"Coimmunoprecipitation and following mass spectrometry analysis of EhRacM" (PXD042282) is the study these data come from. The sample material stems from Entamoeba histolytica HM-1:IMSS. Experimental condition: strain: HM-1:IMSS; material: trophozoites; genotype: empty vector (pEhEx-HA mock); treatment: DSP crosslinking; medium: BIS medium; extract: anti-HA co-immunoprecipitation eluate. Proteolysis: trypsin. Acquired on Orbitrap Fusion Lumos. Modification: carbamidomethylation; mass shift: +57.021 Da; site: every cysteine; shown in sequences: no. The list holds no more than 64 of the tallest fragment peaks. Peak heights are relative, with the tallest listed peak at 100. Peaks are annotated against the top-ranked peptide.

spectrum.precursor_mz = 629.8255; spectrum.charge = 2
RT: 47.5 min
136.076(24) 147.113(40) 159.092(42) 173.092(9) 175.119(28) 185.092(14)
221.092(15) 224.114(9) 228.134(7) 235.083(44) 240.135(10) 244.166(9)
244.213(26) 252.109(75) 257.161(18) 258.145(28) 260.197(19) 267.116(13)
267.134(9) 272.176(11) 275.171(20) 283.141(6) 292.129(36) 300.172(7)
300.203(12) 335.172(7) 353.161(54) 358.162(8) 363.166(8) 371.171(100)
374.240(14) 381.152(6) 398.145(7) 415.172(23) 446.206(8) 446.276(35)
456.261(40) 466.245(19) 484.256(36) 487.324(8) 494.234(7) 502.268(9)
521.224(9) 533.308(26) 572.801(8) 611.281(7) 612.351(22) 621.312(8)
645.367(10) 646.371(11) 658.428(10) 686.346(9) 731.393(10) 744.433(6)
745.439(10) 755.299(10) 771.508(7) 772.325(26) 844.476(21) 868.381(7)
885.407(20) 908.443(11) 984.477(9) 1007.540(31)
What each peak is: y1 +K 147.113; y2 +Q 275.171; y3 +V 374.240; y4 +I 487.324; y6 +ED 731.393; y7 +L 844.476; y8 +Y 1007.540; y9++ +H 572.801; b2 +NH 252.109; b3 +Y 415.172; b6 +LED 772.325; b7 +I 885.407; b8 +V 984.477; y2-H2O 257.161; y2-NH3 258.145; b2-NH3 235.083; b3-NH3 398.145; b6-NH3 755.299; b7-NH3 868.381; a2 224.114; parent-NH3++ 621.312; internal-LED 358.162; internal-YLED 521.224; imm(Y) 136.076
Best candidate: NHYLEDIVQK [very high, 99%]
Modifications: none; Matched intensity: 39%; Bond coverage: 8 of 9; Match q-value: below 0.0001; Residues whose order the peaks leave open: E5-D6